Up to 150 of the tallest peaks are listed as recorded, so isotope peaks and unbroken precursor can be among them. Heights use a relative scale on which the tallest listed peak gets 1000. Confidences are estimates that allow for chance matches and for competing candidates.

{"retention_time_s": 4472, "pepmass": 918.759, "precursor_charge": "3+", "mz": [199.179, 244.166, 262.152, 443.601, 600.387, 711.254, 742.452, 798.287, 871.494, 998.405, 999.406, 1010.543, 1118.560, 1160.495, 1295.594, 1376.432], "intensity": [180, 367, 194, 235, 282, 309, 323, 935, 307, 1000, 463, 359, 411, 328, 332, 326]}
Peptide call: LAAATEQDMNDWLALLSLSC(+57.02)C(+57.02)ESR
ID confidence: good
Molecular formula: C114H184N32O41S3
Calculated mass: 2753.2459 Da
Intensity explained: 56%
Backbone bonds with an ion: 6 of 23
Protein: Tectonin beta-propeller repeat-containing protein 1 (Tecpr1, Q80VP0)
Residues: 702-725
Species: Mus musculus
Observed mass: 2753.255 Da
Residues whose order the peaks leave open: L1-D11, W12-L13, A14-L16, S17-L18, C20-E22, S23-R24
Annotated peaks: 262.15 (y2), 711.25 (y5), 798.29 (y6), 998.41 (y8), 999.41 (y8 13C), 1160.50 (b11), 1295.59 (y11)

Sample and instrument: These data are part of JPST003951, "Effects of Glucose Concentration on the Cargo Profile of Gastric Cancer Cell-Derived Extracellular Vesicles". Organism(s): Mus musculus. The sample: strain: GAN-KP gastric cancer cells; material: extracellular vesicles from conditioned medium. The proteins were cleaved with trypsin. These spectra were measured on Q Exactive.